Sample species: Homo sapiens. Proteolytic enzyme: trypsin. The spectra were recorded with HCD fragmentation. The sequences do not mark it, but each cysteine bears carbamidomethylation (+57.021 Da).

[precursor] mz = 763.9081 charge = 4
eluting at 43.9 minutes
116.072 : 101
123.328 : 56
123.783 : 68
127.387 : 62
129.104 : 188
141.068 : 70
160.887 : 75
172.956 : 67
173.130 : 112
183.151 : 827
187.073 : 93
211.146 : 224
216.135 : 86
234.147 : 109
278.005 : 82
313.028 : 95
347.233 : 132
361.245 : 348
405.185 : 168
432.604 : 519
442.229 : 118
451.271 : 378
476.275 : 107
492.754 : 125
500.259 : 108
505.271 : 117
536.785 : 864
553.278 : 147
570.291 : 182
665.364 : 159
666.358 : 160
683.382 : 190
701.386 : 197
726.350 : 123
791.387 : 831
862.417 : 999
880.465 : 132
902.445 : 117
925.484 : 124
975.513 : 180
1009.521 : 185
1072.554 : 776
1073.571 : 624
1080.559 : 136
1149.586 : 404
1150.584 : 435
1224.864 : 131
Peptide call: STGTLQLPPQKPFGQEASLPLAGEEELSK (confidence 90%)
Modifications: none
Theoretical neutral mass: 3051.5764 Da
Precursor error: +8.8 ppm
Species: Homo sapiens
Precursor neutral mass: 3051.603 Da
Residues whose order the peaks leave open: S1-L7, P8-L19, G23-E25, S28-K29
Annotation: y1-H2O (129.10); int LP-CO (183.15); int GE (187.07); int LP (211.15); y2-H2O (216.14); y2 (234.15); y3 (347.23); b5-H2O (442.23); int PPQK (451.27); y4 (476.28); y10 2+ (536.79); b6-H2O (570.29); b7-H2O (683.38); b7 (701.39); y7 (791.39); y8 (862.42); b18-H2O 2+ (925.48); y9 (975.51); y10 (1072.55)